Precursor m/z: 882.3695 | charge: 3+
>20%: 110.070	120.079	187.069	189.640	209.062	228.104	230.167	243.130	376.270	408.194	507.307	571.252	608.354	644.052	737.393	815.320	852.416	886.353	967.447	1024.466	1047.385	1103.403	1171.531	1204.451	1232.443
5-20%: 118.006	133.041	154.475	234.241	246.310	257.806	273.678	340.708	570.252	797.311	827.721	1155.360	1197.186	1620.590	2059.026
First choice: GGGVHYEDAC[+57.0215]GELEFGDDETMK[+229.1629]
Estimated probability: 99%
Chemical formula: C108[13C]4H166N27[15N]O42S2; Mass error: -14.9 ppm; Explained intensity: 71%; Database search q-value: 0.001; Precursor neutral mass: 2644.087 Da
Peaks accounted for: 110.070 is Imm-H, 120.079 is Imm-F, 133.041 is Imm-C(cam), 187.069 is internal-DA, 230.167 is cleaved tag, 243.130 is internal-EL, 376.270 is y1, 408.194 is b5, 507.307 is y2, 571.252 is b6, 608.354 is y3, 737.393 is y4, 797.311 is b8-H2O, 815.320 is b8, 852.416 is y5, 886.353 is b9, 967.447 is y6, 1024.466 is y7, 1103.403 is b11, 1171.531 is y8, 1204.451 is a12, 1232.443 is b12

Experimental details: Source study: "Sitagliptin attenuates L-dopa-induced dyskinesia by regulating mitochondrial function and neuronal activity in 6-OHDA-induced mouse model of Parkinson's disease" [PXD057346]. organism=Mus musculus. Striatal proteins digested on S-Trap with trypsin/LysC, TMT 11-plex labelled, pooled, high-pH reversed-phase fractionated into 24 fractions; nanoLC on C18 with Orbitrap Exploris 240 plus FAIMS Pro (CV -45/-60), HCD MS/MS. Conditions of this sample: run type: fraction series; material: striatum; mixed conditions: vehicle + L-dopa and sitagliptin + L-dopa; fraction: fraction 11. Digestion was done with trypsin. Instrument: Orbitrap Exploris 240 (fragmentation by HCD).